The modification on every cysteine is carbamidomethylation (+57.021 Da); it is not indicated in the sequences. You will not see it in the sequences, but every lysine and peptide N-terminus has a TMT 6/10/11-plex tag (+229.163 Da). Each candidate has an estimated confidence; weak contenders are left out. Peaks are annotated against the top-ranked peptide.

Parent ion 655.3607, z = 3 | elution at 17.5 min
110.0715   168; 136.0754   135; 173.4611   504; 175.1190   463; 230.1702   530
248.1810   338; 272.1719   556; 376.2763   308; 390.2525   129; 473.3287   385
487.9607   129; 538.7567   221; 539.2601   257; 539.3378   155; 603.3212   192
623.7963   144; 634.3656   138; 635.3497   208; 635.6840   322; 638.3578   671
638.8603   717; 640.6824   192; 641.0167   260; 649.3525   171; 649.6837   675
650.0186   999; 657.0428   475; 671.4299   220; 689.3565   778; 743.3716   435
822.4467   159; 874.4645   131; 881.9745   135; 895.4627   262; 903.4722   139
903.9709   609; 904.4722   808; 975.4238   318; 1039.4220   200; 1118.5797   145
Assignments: -
Best candidate: no confident match

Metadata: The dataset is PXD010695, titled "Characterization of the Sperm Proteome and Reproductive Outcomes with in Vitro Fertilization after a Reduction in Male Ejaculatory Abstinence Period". The sample under study is from Homo sapiens. Experimental condition: material: sperm from semen; clinical group: normal. Enzyme: trypsin. Mass spectrometer Orbitrap Fusion, fragmentation HCD.